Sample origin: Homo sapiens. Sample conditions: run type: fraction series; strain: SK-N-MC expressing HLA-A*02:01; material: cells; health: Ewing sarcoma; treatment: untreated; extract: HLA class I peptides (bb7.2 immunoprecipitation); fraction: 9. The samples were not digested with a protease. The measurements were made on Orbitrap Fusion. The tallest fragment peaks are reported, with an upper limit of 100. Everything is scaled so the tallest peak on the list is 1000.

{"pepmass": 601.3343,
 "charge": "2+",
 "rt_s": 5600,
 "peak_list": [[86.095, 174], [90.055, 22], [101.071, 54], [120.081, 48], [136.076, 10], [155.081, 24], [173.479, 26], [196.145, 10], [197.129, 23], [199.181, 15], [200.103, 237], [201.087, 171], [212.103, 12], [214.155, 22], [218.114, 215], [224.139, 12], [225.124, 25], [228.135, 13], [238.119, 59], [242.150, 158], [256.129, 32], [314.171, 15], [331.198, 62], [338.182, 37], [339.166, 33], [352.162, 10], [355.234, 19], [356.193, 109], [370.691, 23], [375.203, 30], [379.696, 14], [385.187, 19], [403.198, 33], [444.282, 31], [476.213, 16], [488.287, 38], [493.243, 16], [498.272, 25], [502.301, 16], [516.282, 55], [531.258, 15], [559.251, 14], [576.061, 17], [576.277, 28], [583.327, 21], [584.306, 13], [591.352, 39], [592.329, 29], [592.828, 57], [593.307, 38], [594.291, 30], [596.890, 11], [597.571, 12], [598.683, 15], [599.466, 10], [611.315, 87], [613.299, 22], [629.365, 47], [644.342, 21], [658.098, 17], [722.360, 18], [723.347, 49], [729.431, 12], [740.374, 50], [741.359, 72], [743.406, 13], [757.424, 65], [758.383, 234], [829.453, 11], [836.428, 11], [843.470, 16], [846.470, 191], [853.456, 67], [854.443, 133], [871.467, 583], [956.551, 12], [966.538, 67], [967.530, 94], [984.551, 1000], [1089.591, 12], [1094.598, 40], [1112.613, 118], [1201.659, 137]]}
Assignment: QLNPGTFLIQA
P(correct): 99%
Modifications: none | Formula: C55H88N14O16 | Theoretical neutral mass: 1200.6503 Da | Backbone bonds with an ion: 7 of 10 | From protein: Transcription factor Sp3 (SP3, Q02447) | Species: Homo sapiens
Assigned peaks: {"Imm-L/I": 86.095, "y1": 90.055, "a1": 101.071, "Imm-F": 120.081, "int. PG": 155.081, "y2-H2O": 200.103, "y2-NH3": 201.087, "int. NP": 212.103, "a2": 214.155, "y2": 218.114, "b2-H2O": 224.139, "b2-NH3": 225.124, "int. LN": 228.135, "int. PGT-H2O": 238.119, "b2": 242.150, "int. PGT": 256.129, "y3-NH3": 314.171, "y3": 331.198, "b3-H2O": 338.182, "b3-NH3": 339.166, "int. LIQ": 355.234, "b3": 356.193, "int. PGTF": 403.198, "y4": 444.282, "b5-NH3": 493.243, "int. FLIQ": 502.301, "int. PGTFL": 516.282, "y5": 591.352, "precursor-H2O²⁺": 592.329, "b6-H2O": 593.307, "b6-NH3": 594.291, "b6": 611.315, "int. PGTFLI": 629.365, "b7-H2O": 740.374, "b7-NH3": 741.359, "b7": 758.383, "y8-NH3": 829.453, "a8": 843.470, "y8": 846.470, "b8-H2O": 853.456, "b8-NH3": 854.443, "b8": 871.467, "a9": 956.551, "b9-H2O": 966.538, "b9-NH3": 967.530, "b9": 984.551, "b10-H2O": 1094.598, "b10": 1112.613, "precursor": 1201.659}